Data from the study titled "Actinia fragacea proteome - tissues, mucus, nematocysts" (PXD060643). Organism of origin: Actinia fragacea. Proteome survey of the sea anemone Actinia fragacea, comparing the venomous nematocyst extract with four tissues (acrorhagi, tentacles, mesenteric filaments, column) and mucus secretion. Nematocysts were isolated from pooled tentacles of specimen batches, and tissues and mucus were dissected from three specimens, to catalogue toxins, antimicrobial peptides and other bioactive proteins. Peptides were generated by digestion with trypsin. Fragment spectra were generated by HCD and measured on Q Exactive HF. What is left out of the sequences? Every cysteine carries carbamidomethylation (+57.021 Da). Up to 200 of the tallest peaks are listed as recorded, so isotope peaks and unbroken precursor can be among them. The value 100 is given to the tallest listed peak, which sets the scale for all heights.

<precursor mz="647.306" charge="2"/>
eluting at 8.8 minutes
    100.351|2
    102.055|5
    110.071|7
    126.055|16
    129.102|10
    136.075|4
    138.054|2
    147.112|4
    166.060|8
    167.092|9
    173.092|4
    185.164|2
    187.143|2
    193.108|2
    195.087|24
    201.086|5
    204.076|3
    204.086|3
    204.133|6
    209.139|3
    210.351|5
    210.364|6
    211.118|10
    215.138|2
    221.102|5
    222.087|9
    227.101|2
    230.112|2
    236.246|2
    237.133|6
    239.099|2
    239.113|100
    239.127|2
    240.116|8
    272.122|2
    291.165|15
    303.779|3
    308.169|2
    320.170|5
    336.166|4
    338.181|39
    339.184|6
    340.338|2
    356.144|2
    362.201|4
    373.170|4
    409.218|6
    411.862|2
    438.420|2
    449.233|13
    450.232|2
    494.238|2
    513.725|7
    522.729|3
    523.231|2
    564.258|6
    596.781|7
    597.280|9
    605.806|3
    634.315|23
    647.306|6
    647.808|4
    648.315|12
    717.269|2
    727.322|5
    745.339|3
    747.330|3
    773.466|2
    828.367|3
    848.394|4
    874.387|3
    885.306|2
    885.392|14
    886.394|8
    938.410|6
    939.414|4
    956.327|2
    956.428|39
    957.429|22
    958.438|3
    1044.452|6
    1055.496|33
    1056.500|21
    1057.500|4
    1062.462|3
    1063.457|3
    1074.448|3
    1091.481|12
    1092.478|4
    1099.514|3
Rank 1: THVAGTYDSASGK 0.99
Elemental formula: C54H84N16O21; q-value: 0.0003; Protein: Uncharacterized protein LOC116289442 (LOC116289442, A0A6P8H761); Location: 175-187; Observed mass: 1292.597 Da; Peptide ends: one end was not made by the enzyme; Stretches of unproven order: none
Labelled peaks:
  147.112 y1
  204.133 y2
  291.165 y3
  362.201 y4
  449.233 y5
  564.258 y6
  727.322 y7
  828.367 y8
  885.392 y9
  956.428 y10
  1055.496 y11
  596.781 y12^2+
  239.113 b2
  338.181 b3
  409.218 b4
  129.102 y1-18
  938.410 y10-18
  221.102 b2-18
  320.170 b3-18
  211.118 a2
  647.306 parent^2+
  209.139 int. HV-28
  230.112 int. AGT
  237.133 int. HV
  308.169 int. HVA
  110.071 imm H
  136.075 imm Y
  240.116 b2 13C
  339.184 b3 13C
  450.232 y5 13C
  597.280 y12^2+ 13C
  647.808 parent^2+ 13C
  886.394 y9 13C
  939.414 y10-18 13C
  957.429 y10 13C
  958.438 y10 13C2
  1056.500 y11 13C
  1057.500 y11 13C2